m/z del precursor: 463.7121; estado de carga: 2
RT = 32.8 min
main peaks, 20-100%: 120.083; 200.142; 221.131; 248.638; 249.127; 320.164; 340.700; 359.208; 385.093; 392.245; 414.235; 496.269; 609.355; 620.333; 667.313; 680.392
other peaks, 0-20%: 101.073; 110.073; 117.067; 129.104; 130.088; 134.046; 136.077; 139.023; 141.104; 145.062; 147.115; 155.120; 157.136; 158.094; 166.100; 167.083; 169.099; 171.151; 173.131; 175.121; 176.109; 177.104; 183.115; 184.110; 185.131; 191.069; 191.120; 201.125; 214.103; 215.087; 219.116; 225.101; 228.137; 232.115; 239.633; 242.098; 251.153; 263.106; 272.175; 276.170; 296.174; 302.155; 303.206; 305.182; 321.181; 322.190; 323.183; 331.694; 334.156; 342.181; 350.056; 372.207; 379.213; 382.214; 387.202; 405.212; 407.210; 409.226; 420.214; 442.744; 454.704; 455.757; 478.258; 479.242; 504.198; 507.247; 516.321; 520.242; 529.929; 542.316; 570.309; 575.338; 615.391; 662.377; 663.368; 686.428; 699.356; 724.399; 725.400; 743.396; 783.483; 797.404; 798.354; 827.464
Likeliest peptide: QMFDETR
Probability correct: 0.90
Modifications: none
Molecular formula: C38H59N11O14S
Precursor mass error: +14.3 ppm
Backbone bonds with an ion: 6 of 6
Precursor neutral mass: 925.410 Da
Ion assignments:
101.073 a1
120.083 imm. F
158.094 y1-NH3
175.121 y1
232.115 a2
242.098 b2-H2O
276.170 y2
334.156 y5 2+
387.202 y3-H2O
405.212 y3
454.704 precursor-H2O 2+
504.198 b4-H2O
520.242 y4
667.313 y5
798.354 y6

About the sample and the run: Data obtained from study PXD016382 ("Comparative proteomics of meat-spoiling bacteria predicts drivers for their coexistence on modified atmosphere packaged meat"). Recorded for this sample: material: bacterial cells; medium: meat simulation medium; time: exponential growth phase. Proteolytic enzyme: trypsin. Precursors were fragmented using HCD; instrument: Q Exactive HF-X.